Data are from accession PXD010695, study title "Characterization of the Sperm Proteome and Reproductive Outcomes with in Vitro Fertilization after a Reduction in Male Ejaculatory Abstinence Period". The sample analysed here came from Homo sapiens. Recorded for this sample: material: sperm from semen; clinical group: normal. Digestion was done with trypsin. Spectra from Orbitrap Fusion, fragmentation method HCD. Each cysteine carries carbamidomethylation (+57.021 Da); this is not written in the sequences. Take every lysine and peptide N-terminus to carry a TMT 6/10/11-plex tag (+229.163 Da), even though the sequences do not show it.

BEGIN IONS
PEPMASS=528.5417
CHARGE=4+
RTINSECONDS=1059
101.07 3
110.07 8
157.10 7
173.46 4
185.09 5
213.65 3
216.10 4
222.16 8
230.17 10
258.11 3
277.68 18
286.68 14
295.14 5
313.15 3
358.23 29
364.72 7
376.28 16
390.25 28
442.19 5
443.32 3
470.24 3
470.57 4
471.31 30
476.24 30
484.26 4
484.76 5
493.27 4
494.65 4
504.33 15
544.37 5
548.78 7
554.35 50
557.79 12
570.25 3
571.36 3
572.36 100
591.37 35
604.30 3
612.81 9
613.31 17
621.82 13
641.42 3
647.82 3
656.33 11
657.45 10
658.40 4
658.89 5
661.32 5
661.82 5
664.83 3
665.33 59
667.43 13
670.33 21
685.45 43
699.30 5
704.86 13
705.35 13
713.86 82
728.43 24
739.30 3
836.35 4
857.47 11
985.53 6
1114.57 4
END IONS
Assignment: QITIPSQEQEHSQK, 99%
PTMs: only the fixed ones; Formula: C85[13C]8H153N23[15N]2O30; Calculated mass: 2110.1424 Da; Share of listed intensity explained: 83%; Bond coverage: 13 of 13; Taxon: Homo sapiens; Measured neutral mass: 2110.138 Da
Matched peaks: immonium Q (101.07), immonium H (110.07), internal PS-CO (157.10), internal PS (185.09), internal SQ (216.10), tag ion (230.17), internal QE (258.11), internal PSQ-H2O (295.14), internal PSQ (313.15), b1 (358.23), y4 2+ (364.72), y1 (376.28), internal PSQE (442.19), a2 (443.32), b2 (471.31), y10 3+ (476.24), y6-H2O 2+ (484.26), y6-NH3 2+ (484.76), y6 2+ (493.27), y2 (504.33), a3 (544.37), y7-H2O 2+ (548.78), b3-H2O (554.35), y7 2+ (557.79), internal PSQEQ (570.25), b3 (572.36), y3 (591.37), y8-H2O 2+ (612.81), y8-NH3 2+ (613.31), y8 2+ (621.82), y9-H2O 2+ (656.33), a4 (657.45), y9 2+ (665.33), b4-H2O (667.43), b4 (685.45), internal PSQEQE (699.30), y10-H2O 2+ (704.86), y10-NH3 2+ (705.35), y10 2+ (713.86), y4 (728.43), y5 (857.47), y6 (985.53), y7 (1114.57)